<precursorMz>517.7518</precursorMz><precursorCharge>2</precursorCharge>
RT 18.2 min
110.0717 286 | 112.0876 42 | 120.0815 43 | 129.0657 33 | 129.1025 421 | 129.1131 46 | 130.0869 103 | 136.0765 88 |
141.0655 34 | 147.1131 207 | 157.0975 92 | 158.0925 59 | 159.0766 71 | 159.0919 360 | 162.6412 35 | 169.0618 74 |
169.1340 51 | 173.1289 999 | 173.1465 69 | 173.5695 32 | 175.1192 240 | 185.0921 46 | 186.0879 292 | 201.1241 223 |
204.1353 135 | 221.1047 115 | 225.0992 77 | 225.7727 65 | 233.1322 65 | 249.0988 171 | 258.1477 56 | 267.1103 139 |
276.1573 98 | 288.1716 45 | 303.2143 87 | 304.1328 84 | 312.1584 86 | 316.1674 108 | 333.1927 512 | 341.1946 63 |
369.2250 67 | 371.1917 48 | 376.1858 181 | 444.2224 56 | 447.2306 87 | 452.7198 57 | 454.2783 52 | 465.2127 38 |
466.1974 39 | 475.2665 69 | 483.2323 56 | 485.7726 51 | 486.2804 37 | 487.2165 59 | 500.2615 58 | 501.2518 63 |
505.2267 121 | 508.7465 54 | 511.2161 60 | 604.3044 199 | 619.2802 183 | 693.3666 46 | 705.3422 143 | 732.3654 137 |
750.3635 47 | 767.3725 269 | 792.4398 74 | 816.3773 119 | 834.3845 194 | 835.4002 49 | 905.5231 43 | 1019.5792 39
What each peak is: 173.1289 a_2; 129.1025 y_1-H2O; 201.1241 b_2; 147.1131 y_1; 834.3845 y_8; 376.1858 y_4; 705.3422 y_7; 204.1353 y_2; 505.2267 y_5; 816.3773 y_8-H2O; 130.0869 y_1-NH3; 312.1584 b_3-H2O; 487.2165 y_5-H2O; 508.7465 prec-H2O^2+
Interpretation: SIETVEGDGK [confident]
Theoretical neutral mass: 1033.4928 Da | Bonds covered: 6 of 9 | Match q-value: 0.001 | Measured neutral mass: 1033.489 Da | Residues whose order the peaks leave open: S1-I2, T4-V5, G7-D8

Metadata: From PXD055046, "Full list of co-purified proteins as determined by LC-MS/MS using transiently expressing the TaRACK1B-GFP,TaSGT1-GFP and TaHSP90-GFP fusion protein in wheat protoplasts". Sample origin: Triticum aestivum. Recorded for this sample: material: protoplasts; genotype: transient expression of TaSGT1-GFP; treatment: bait TaSGT1-GFP; time: 16 h after transfection; extract: immunoprecipitation eluate. Enzyme: trypsin. The spectra were recorded with HCD fragmentation.